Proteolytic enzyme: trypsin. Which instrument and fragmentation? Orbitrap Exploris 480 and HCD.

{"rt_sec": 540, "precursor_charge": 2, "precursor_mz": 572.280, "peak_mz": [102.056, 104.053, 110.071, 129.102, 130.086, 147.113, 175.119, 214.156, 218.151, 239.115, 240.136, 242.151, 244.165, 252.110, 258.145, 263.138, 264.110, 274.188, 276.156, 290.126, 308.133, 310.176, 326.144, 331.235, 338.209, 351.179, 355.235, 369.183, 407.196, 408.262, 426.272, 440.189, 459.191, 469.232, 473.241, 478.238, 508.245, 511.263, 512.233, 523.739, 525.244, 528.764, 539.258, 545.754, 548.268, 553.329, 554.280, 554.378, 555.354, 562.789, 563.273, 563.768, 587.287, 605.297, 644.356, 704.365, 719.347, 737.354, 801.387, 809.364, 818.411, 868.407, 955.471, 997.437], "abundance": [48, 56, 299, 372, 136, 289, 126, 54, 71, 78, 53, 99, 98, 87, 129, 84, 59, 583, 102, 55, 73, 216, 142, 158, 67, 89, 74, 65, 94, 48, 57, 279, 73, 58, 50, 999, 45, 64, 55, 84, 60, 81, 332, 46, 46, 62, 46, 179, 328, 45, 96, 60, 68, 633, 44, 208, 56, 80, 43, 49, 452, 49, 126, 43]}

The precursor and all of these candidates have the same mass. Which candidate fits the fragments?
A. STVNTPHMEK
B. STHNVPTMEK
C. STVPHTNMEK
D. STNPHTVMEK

B, STHNVPTMEK. The matched b and y ions number 10 for A, 17 for B, 10 for C and 10 for D.

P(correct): 99%
Interpreted peaks: y(1) +K 147.11, y(2) +E 276.16, y(3) +M 407.20, y(4) +T 508.25, y(5) +P 605.30, y(6) +V 704.37, y(7) +N 818.41, y(8) +H 955.47, y(8)^2 478.24, y(9)^2 +T 528.76, b(3) +STH 326.14, b(4) +N 440.19, b(5) +V 539.26, b(7) +PT 737.35, b(7)^2 369.18, b(8) +M 868.41, b(9) +E 997.44, y(1)-18 129.10, y(1)-17 130.09, y(2)-18 258.15, y(5)-18 587.29, y(7)-17 801.39, y(8)-18^2 469.23, b(3)-18 308.13, b(7)-18 719.35, a(5) 511.26, p-18^2 563.27, p-17^2 563.77, TH internal 239.12, HN internal 252.11, HNV internal 351.18, PTME internal 459.19, imm E 102.06, imm M 104.05, imm H 110.07